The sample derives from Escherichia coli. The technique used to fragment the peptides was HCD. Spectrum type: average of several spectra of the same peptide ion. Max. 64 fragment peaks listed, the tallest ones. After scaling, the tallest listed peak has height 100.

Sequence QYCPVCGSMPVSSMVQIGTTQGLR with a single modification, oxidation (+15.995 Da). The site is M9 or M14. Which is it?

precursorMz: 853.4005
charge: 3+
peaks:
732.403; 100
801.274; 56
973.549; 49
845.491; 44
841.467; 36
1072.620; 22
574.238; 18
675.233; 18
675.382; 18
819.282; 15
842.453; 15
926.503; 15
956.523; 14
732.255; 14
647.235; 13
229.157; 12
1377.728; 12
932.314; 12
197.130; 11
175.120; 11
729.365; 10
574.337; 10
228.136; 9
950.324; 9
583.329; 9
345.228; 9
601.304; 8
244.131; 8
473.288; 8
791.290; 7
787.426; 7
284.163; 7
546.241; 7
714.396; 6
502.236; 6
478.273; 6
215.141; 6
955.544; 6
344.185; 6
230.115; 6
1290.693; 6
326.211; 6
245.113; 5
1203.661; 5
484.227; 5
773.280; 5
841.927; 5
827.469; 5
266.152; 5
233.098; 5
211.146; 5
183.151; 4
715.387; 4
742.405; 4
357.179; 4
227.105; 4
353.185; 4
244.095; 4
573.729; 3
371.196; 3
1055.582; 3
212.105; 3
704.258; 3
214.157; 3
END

The site is M9, and the peptide is written QYCPVCGSM[Oxidation]PVSSMVQIGTTQGLR. Putting the modification on M9 matches y15²⁺ at 787.426, y12 at 1290.693 and y13 at 1377.728; putting it on M14 does not.

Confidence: 99%
Matched peaks: 175.120 is y1; 345.228 is y3; 473.288 is y4; 574.337 is y5; 675.382 is y6; 732.403 is y7; 845.491 is y8; 973.549 is y9; 1072.620 is y10; 1203.661 is y11; 1290.693 is y12; 1377.728 is y13; 787.426 is y15²⁺; 714.396 is y7-H2O; 955.544 is y9-H2O; 956.523 is y9-NH3; 478.273 is y9-H2O²⁺; 574.238 is b5-NH3; 197.130 is internal-PV; 212.105 is internal-TQ-H2O; 228.136 is internal-VQ; 230.115 is internal-TQ; 266.152 is internal-PVS-H2O; 284.163 is internal-PVS; 371.196 is internal-PVSS; 502.236 is internal-PVSSM; 601.304 is internal-PVSSMV; 715.387 is y7-H2O iso1